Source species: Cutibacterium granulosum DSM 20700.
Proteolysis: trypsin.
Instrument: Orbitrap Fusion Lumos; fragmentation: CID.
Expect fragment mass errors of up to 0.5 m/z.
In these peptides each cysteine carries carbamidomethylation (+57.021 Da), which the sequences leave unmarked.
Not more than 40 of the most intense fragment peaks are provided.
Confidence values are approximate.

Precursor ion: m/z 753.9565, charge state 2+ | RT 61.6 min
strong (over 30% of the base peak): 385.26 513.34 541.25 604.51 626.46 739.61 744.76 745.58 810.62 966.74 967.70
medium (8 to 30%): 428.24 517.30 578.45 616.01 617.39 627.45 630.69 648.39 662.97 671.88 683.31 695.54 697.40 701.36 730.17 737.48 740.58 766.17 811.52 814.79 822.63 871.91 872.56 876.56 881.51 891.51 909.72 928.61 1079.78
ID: PSDQIGVAILKPLR - 99%
PTMs: none; Molecular formula: C68H119N19O19; Calculated monoisotopic mass: 1505.8930 Da; Explained intensity: 61%; Backbone bonds with an ion: 9 of 13; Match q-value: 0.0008; Species: Cutibacterium granulosum; Measured neutral mass: 1505.898 Da; Cleavage: one end was not made by the enzyme
Fragment matches:
- 385.26: y(3)
- 428.24: b(4)
- 513.34: y(4)
- 541.25: b(5)
- 604.51: y(11)^2
- 626.46: y(5)
- 627.45: y(5) isotope
- 697.40: b(7)
- 739.61: y(6)
- 740.58: y(6) isotope
- 744.76: precursor-H2O^2
- 810.62: y(7)
- 811.52: y(7) isotope
- 881.51: b(9)
- 909.72: y(8)
- 966.74: y(9)
- 967.70: y(9) isotope
- 1079.78: y(10)